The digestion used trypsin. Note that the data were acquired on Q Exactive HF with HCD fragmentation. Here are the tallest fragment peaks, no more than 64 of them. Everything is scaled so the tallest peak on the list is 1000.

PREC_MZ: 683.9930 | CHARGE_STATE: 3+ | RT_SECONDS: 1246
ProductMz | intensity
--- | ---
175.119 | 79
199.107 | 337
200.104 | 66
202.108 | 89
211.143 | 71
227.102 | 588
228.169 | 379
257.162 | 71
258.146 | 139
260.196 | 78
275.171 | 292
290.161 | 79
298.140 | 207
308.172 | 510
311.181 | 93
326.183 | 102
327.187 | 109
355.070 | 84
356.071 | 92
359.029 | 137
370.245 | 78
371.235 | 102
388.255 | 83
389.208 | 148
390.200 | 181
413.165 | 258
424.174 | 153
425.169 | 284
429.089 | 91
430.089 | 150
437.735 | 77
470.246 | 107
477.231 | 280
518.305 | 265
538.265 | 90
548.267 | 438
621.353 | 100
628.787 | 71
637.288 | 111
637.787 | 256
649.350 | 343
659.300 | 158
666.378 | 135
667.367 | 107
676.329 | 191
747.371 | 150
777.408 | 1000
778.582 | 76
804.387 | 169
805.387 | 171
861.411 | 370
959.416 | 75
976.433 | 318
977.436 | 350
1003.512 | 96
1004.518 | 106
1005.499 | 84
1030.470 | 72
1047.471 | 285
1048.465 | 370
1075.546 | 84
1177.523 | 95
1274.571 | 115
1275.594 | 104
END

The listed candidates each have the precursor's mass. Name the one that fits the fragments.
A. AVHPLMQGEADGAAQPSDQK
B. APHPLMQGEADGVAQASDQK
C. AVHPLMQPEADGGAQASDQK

C, AVHPLMQPEADGGAQASDQK.

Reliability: very strong
Peaks accounted for: {"PE-CO internal": 199.107, "AQ internal": 200.104, "PL internal": 211.143, "PE internal": 227.102, "y2-H2O+": 257.162, "y2-NH3+": 258.146, "y2+": 275.171, "b3-H2O+": 290.161, "PEA internal": 298.140, "b3+": 308.172, "b7++": 389.208, "y3+": 390.200, "PEAD internal": 413.165, "b8++": 437.735, "PLMQ internal": 470.246, "y4+": 477.231, "b5+": 518.305, "y5+": 548.267, "a6+": 621.353, "y13++": 637.288, "b6+": 649.350, "y6-NH3+": 659.300, "y6+": 676.329, "y7+": 747.371, "b7+": 777.408, "y8+": 804.387, "y8+ isotope": 805.387, "y9+": 861.411, "y10-NH3+": 959.416, "y10+": 976.433, "y10+ isotope": 977.436, "b9+": 1003.512, "b9+ isotope": 1004.518, "y11+": 1047.471, "y11+ isotope": 1048.465}